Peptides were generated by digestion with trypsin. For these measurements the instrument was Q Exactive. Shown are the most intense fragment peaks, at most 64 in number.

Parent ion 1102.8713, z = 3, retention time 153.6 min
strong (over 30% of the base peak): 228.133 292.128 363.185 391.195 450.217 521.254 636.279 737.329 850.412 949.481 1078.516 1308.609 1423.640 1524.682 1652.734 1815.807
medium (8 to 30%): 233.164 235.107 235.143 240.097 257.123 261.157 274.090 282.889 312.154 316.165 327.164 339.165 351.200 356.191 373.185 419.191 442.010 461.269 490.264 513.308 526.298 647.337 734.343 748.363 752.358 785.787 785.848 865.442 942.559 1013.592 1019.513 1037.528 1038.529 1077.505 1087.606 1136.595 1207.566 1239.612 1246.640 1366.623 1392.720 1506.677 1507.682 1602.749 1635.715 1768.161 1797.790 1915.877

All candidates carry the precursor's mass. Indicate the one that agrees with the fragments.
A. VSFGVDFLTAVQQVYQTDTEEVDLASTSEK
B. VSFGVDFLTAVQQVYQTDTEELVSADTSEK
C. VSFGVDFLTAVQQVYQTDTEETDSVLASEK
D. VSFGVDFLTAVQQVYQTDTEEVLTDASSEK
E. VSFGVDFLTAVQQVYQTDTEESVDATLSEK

D fits best.

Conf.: 99%
Labelled peaks: 228.133 VQ internal, 233.164 FL-CO internal, 235.107 SF internal, 257.123 QQ internal, 261.157 FL internal, 292.128 YQ internal, 316.165 b3-H2O, 356.191 VQQ internal, 363.185 y3, 373.185 b4-H2O, 391.195 b4, 419.191 FGVD internal, 450.217 y4, 490.264 b5, 521.254 y5, 636.279 y6, 734.343 b7-H2O, 737.329 y7, 752.358 b7, 850.412 y8, 865.442 b8, 949.481 y9, 1019.513 b10-H2O, 1037.528 b10, 1038.529 b10 M+1, 1078.516 y10, 1136.595 b11, 1207.566 y11, 1246.640 b12-H2O, 1308.609 y12, 1392.720 b13, 1423.640 y13, 1506.677 y14-H2O, 1507.682 y14-H2O M+1, 1524.682 y14, 1635.715 y15-NH3, 1652.734 y15, 1797.790 y16-H2O, 1815.807 y16